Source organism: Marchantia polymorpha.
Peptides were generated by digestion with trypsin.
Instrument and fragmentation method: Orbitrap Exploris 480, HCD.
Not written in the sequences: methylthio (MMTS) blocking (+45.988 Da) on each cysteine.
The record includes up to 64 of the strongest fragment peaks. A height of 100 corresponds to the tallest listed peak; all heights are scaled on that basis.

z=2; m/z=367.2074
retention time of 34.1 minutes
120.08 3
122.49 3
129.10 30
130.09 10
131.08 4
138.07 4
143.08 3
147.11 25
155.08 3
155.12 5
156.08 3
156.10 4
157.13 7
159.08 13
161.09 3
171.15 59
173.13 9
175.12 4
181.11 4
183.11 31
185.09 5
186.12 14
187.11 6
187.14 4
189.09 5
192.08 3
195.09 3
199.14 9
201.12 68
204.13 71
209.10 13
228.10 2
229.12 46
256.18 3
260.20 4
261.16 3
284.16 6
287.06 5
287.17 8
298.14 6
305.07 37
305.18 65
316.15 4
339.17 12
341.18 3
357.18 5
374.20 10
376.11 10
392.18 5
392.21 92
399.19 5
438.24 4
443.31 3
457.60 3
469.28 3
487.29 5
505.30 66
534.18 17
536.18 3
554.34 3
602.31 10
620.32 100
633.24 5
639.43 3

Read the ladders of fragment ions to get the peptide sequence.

The precursor at m/z 367.2074, charge 2+, has a neutral mass of 732.400 Da.

y ions read from the C-terminal end; the starting point is water plus a proton (19.018):
y1 147.11: +128.09 = K
y2 204.13: +57.02 = G
y3 305.18: +101.05 = T
y4 392.21: +87.03 = S
y5 505.30: +113.09 = L/I
y6 620.32: +115.02 = D
Remaining mass between the last y ion and MH+: 113.09 = L/I

The spectrum is assigned to LDISTGK, calculated mass 732.402 Da. Caveat: nothing in these steps tells L from I.

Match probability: 99%
Interpreted peaks: 620.32 = y6; 392.21 = y4; 204.13 = y2; 201.12 = a2; 505.30 = y5; 305.18 = y3; 229.12 = b2; 129.10 = y1-H2O; 147.11 = y1; 186.12 = y2-H2O; 159.08 = int. TG; 130.09 = y1-NH3; 602.31 = y6-H2O; 374.20 = y4-H2O; 287.17 = y3-H2O; 187.11 = y2-NH3; 298.14 = int. DIS-H2O; 189.09 = int. ST; 487.29 = y5-H2O; 316.15 = int. DIS; 131.08 = int. TG-CO; 161.09 = int. ST-CO